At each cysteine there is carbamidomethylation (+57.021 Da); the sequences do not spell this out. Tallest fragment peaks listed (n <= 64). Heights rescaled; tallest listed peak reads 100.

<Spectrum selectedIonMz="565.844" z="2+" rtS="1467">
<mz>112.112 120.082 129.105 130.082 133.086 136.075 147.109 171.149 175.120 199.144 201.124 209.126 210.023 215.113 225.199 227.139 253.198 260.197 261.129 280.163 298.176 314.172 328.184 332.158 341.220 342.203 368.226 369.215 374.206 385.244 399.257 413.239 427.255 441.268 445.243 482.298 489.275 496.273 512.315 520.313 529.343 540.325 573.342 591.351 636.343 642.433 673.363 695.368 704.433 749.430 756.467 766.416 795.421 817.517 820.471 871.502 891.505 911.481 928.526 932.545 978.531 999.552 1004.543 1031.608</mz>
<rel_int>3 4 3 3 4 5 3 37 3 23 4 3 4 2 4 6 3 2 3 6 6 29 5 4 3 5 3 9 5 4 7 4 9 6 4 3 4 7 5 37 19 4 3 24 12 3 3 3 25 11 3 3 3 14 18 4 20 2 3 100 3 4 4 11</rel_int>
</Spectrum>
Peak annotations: 260.197 -> y2 | 520.313 -> y4 | 591.351 -> y5 | 704.433 -> y6 | 817.517 -> y7 | 932.545 -> y8 | 1031.608 -> y9 | 199.144 -> b2 | 314.172 -> b3 | 427.255 -> b4 | 171.149 -> a2 | 328.184 -> VDL internal | 332.158 -> APY internal | 342.203 -> DLL internal | 374.206 -> PYI internal | 413.239 -> DLLA internal | 441.268 -> VDLL internal | 445.243 -> LAPY internal | 136.075 -> Y immonium
Hits:
  VVDLLAPYIK	99%
PTMs: none | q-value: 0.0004 | From protein: ATP synthase subunit beta (atpD, Q6HAY0) | Location: 139-148 | Taxon: Bacillus thuringiensis | Neutral mass: 1129.673 Da

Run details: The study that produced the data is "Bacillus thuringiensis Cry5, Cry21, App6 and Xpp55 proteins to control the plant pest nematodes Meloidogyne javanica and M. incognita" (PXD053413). In terms of species, the sample is from Bacillus thuringiensis. The peptides come from proteins digested with trypsin. Data acquired on TripleTOF 6600.